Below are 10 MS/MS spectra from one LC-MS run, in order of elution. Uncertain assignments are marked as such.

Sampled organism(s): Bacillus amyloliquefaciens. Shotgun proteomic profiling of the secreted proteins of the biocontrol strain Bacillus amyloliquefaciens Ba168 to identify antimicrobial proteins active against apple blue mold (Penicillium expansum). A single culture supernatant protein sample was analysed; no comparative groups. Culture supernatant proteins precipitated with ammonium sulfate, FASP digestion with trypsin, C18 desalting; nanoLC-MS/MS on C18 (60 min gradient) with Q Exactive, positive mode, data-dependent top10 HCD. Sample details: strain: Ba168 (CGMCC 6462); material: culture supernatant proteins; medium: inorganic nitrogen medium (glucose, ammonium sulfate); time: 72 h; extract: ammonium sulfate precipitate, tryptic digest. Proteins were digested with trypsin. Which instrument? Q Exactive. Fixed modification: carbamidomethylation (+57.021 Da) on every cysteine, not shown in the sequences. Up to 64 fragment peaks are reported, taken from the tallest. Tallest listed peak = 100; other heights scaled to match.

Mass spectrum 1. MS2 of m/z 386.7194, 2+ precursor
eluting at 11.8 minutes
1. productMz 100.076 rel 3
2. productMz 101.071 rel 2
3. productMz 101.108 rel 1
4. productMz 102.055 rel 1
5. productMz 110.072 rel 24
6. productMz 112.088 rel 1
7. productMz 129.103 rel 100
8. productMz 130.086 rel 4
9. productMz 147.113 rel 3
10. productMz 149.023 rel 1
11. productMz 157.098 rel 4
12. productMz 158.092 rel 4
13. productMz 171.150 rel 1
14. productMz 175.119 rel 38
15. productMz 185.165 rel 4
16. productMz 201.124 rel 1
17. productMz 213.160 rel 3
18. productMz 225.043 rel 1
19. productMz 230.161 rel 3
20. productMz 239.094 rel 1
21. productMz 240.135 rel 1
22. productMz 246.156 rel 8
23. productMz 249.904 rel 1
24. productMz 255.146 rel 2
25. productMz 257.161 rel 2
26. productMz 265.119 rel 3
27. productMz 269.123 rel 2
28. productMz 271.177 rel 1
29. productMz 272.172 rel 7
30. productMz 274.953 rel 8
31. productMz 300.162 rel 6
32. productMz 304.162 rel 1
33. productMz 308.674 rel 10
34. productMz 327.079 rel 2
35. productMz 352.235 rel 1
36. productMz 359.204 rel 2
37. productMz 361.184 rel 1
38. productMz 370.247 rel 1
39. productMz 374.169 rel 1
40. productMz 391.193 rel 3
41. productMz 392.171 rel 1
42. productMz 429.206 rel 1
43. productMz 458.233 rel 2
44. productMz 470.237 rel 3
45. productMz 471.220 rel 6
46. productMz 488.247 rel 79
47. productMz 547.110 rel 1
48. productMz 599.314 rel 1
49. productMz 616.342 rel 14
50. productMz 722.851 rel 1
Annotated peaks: a2 (129.103), y4 (488.247), y1 (175.119), y5 (616.342), y5++ (308.674), y4-NH3 (471.220), y5-NH3++ (300.162), y1-NH3 (158.092), b2 (157.098), y4-H2O (470.237), y3 (391.193), imm(E) (102.055), imm(R-NH3) (112.088), imm(K) (101.108), y2 (304.162), y3-NH3 (374.169), y5-NH3 (599.314)
Best candidate: GVKPSER
Probability: 0.90
Modifications: none
Monoisotopic mass: 771.4239 Da
Error: +0.4 ppm
Intensity explained: 73%
Observed mass: 771.424 Da
Order not fixed by the main ion series: G1-V2

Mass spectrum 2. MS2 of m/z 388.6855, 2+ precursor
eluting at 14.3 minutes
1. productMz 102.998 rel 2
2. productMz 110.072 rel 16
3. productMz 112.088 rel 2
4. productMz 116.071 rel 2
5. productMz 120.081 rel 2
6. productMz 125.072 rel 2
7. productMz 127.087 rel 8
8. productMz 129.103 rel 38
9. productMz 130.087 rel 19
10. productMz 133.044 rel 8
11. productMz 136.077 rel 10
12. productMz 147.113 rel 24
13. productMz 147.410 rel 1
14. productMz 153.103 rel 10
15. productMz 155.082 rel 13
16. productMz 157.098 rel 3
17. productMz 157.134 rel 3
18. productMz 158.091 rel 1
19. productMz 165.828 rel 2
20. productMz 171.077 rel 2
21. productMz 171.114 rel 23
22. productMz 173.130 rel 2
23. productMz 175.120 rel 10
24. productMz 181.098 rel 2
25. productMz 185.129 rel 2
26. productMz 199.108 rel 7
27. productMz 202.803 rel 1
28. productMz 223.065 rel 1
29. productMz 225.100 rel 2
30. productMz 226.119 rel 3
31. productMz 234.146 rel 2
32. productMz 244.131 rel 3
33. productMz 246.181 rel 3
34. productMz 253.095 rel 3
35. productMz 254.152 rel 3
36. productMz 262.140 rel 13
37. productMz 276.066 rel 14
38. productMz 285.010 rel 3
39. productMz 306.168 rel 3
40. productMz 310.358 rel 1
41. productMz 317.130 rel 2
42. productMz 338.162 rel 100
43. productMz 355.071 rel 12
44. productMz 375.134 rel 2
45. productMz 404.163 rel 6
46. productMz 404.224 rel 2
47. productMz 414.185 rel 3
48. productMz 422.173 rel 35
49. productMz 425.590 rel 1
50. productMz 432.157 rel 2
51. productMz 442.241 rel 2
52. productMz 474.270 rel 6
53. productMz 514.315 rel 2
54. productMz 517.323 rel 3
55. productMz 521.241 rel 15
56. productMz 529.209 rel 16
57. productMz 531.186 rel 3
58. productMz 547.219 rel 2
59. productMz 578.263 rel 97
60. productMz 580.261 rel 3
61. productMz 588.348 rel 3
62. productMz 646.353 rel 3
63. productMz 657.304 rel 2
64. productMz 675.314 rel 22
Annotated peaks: y6++ (338.162), y5 (578.263), y1-H2O (129.103), y3 (422.173), y1 (147.113), a2 (171.114), y6 (675.314), y1-NH3 (130.087), internal PGVCD (529.209), y4 (521.241), internal CD (276.066), internal PG (155.082), y2 (262.140), internal PG-CO (127.087), imm(C(cam)) (133.044), b2 (199.108), y3-H2O (404.163), internal PGV (254.152), internal GV (157.098), y2-H2O (244.131), internal PGVC (414.185), internal GVCD (432.157), b2-H2O (181.098), internal GVC (317.130), internal VCD (375.134), y6-H2O (657.304)
Best candidate: TPGVCDK
Probability: 0.98
Modifications: only the fixed ones
Monoisotopic mass: 775.3534 Da
Error: +3.9 ppm
Intensity explained: 78%
Observed mass: 775.356 Da
Order not fixed by the main ion series: none

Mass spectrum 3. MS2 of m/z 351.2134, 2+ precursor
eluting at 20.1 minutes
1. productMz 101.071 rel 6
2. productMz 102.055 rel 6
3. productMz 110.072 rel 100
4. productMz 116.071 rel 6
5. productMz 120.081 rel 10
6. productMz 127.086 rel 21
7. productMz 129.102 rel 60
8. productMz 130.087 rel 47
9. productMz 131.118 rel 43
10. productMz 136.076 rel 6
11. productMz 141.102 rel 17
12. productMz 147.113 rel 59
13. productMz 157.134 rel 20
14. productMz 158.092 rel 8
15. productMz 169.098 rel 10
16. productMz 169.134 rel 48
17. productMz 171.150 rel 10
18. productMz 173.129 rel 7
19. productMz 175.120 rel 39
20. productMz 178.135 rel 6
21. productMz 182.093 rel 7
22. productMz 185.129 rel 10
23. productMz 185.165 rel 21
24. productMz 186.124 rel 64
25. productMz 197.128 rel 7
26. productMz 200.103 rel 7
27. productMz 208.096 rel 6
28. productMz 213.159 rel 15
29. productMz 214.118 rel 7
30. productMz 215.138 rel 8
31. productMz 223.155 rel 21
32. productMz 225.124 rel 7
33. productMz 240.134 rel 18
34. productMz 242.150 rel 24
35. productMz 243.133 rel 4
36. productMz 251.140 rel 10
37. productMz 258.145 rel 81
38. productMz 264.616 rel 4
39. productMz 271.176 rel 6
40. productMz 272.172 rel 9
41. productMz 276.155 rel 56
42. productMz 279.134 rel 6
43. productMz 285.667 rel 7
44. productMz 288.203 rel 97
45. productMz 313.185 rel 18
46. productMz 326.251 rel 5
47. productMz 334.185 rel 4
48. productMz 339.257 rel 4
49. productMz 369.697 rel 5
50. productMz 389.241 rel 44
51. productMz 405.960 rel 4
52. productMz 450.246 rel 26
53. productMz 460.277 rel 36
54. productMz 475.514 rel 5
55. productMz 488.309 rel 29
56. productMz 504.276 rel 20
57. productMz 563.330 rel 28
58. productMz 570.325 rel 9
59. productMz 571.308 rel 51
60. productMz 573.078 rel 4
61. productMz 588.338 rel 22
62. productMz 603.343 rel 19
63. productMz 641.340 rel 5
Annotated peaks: y2-H2O (258.145), y1-H2O (129.102), y1 (147.113), y2 (276.155), y6-NH3 (571.308), y1-NH3 (130.087), y4 (460.277), b3 (242.150), y6 (588.338), a2 (157.134), internal AGIA (313.185), b2 (185.129), y6-H2O (570.325), y6-H2O++ (285.667), imm(E) (102.055)
Best candidate: IAGIAEK
Probability: 0.60
Observed mass: 700.412 Da

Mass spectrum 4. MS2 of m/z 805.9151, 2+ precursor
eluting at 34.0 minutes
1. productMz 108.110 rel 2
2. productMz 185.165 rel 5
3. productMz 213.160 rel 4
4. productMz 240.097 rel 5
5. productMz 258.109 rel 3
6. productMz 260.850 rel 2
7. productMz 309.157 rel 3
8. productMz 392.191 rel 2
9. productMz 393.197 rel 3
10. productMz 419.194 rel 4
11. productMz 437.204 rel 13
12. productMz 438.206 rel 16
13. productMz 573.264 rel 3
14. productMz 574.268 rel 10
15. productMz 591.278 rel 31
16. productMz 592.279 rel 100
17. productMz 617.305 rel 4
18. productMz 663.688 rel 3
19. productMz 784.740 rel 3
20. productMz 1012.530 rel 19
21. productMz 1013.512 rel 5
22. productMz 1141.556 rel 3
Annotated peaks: y9 (1012.530), a2 (185.165), b2 (213.160), y5 (617.305), y10 (1141.556)
Best candidate: VLEQEPLANHTTMK
Probability: 0.90
Modifications: none
Monoisotopic mass: 1609.8134 Da
Error: +1.4 ppm
Intensity explained: 15%
Observed mass: 1609.816 Da
Order not fixed by the main ion series: V1-L2, E3-Q4, P6-N9, H10-K14

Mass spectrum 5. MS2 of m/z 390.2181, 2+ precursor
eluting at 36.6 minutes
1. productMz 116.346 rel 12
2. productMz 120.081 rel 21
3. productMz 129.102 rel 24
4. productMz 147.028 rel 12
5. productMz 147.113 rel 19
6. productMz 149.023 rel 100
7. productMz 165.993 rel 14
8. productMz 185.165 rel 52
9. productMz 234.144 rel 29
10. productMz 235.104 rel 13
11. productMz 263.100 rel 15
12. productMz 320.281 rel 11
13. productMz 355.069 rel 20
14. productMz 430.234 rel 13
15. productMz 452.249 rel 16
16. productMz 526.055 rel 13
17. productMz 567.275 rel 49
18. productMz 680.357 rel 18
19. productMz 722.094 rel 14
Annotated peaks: a2 (185.165), y5 (567.275), y2 (234.144), y1-H2O (129.102), imm(F) (120.081), y1 (147.113), y6 (680.357), y4 (452.249), internal DF (263.100)
Best candidate: VLDFASK
Probability: 0.95
Modifications: none
Monoisotopic mass: 778.4225 Da
Error: -1.1 ppm
Intensity explained: 52%
Observed mass: 778.422 Da
Order not fixed by the main ion series: F4-A5

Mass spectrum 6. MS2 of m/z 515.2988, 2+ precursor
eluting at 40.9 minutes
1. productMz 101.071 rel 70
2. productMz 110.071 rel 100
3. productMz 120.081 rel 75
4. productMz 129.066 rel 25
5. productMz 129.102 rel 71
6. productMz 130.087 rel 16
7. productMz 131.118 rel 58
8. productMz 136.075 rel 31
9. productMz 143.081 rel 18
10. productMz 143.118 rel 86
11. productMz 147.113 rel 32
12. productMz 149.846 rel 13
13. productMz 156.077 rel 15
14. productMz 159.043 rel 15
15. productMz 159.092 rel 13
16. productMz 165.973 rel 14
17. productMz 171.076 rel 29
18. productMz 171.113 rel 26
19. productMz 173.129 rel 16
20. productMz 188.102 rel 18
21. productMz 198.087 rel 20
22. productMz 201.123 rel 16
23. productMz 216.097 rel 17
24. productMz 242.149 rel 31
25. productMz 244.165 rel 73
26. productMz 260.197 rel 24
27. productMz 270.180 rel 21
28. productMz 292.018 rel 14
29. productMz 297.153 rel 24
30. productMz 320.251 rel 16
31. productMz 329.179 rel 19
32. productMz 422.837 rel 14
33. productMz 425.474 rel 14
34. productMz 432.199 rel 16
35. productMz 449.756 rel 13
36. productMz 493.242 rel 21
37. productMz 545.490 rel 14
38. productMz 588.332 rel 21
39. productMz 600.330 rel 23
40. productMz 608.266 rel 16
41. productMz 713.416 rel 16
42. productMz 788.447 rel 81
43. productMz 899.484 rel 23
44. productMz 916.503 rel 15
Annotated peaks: y7 (788.447), y1-H2O (129.102), imm(Q) (101.071), y1 (147.113), b2 (242.149), y2 (260.197), y8-NH3 (899.484), y5 (588.332), b3 (329.179), y1-NH3 (130.087), y8 (916.503), y8-H2O++ (449.756)
Best candidate: IQSLQAELK
Probability: 0.90
Modifications: none
Monoisotopic mass: 1028.5866 Da
Error: -3.5 ppm
Intensity explained: 32%
Observed mass: 1028.583 Da
Order not fixed by the main ion series: Q5-E7

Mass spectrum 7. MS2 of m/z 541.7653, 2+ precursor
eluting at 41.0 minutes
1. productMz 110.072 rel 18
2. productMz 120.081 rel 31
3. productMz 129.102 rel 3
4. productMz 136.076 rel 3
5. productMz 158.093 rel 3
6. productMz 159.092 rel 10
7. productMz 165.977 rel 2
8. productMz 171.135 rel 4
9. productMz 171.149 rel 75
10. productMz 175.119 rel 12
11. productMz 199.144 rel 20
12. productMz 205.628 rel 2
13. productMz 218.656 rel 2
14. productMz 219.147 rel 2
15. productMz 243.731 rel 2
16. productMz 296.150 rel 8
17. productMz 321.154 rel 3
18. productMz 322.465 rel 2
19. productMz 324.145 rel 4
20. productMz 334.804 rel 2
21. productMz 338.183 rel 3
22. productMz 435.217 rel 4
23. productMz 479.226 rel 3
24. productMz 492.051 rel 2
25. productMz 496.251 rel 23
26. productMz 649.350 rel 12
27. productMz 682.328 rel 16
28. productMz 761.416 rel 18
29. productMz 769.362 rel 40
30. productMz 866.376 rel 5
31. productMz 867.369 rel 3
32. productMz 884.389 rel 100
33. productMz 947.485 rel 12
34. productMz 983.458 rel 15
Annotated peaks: none
Best candidate: not identified
Observed mass: 1081.516 Da

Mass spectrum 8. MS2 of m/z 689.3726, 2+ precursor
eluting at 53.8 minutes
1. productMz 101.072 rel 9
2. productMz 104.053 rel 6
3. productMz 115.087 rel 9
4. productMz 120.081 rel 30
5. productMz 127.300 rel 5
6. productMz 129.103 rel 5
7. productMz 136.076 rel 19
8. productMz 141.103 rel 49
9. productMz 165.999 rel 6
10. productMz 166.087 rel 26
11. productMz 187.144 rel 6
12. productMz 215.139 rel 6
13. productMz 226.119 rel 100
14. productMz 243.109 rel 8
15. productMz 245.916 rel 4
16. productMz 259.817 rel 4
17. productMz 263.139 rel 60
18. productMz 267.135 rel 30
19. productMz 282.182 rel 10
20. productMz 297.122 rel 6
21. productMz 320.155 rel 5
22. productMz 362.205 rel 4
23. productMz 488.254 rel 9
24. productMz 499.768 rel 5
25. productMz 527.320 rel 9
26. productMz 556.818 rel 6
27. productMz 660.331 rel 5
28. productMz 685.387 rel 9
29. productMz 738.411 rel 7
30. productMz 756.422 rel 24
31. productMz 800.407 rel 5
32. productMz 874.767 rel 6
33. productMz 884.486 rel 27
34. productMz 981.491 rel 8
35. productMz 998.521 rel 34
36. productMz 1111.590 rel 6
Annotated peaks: none
Best candidate: unknown
Observed mass: 1376.731 Da

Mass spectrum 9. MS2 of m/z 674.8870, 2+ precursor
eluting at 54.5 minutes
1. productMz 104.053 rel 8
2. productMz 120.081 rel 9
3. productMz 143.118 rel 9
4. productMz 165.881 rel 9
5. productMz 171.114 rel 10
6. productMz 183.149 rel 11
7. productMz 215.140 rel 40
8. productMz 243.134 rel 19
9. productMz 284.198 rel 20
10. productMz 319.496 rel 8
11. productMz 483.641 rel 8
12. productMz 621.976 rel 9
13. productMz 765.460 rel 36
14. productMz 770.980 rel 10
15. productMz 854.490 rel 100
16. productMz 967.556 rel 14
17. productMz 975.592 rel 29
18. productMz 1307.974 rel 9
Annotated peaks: a2 (215.140), y7 (765.460), y9 (975.592), b2 (243.134), imm(M) (104.053)
Best candidate: ELMPLPISLAHK
Probability: 0.80
Observed mass: 1347.759 Da

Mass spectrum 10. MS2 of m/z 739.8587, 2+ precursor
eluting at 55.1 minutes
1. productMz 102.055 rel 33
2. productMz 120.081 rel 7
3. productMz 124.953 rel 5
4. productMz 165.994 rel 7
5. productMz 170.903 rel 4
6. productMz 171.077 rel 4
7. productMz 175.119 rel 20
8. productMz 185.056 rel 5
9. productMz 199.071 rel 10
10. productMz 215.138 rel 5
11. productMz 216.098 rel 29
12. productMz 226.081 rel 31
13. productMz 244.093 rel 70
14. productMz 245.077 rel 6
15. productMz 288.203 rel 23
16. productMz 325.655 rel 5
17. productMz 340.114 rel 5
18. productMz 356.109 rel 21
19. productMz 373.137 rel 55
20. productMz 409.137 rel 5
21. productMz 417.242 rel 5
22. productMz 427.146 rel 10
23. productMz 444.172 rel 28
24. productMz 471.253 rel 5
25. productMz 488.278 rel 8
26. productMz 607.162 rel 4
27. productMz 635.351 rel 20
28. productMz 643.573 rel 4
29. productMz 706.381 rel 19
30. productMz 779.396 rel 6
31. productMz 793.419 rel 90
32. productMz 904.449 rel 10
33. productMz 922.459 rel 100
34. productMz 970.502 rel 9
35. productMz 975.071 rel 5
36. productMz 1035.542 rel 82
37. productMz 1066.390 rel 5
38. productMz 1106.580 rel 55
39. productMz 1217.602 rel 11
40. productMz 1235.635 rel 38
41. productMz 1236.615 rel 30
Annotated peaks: none
Best candidate: not identified
Observed mass: 1477.703 Da